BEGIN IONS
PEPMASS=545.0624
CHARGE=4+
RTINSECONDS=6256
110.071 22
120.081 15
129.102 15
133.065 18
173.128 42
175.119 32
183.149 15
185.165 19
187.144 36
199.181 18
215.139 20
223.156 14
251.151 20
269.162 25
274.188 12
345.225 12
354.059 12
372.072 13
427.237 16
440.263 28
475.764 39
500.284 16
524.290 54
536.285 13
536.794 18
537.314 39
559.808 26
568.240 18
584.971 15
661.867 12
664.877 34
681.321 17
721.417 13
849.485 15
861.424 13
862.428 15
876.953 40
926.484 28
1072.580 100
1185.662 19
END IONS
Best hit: SIGVEHILPIAPPPQEARPR
P(correct): 0.90
Modified residues: none
Chemical formula: C98H161N29O27
Calculated monoisotopic mass: 2176.2117 Da
Explained intensity: 31%
Bond coverage: 7 of 19
From protein: Probable fatty acid methyltransferase Rv3720 (Rv3720, O69687)
Residues: 108-127
Species: Mycobacterium tuberculosis
Order not fixed by the main ion series: S1-I7, P9-I10, P14-P19
Peak annotations:
- 524.290: y9²⁺
- 173.128: a2
- 475.764: y8²⁺
- 664.877: y12²⁺
- 175.119: y1
- 559.808: y10²⁺
- 110.071: imm H
- 427.237: y7²⁺
- 849.485: b8
- 721.417: y13²⁺

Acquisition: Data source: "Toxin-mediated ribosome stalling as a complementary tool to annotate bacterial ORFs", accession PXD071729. The sample was obtained from Mycobacterium tuberculosis H37Rv. The protease used was trypsin. The data come from Orbitrap Eclipse.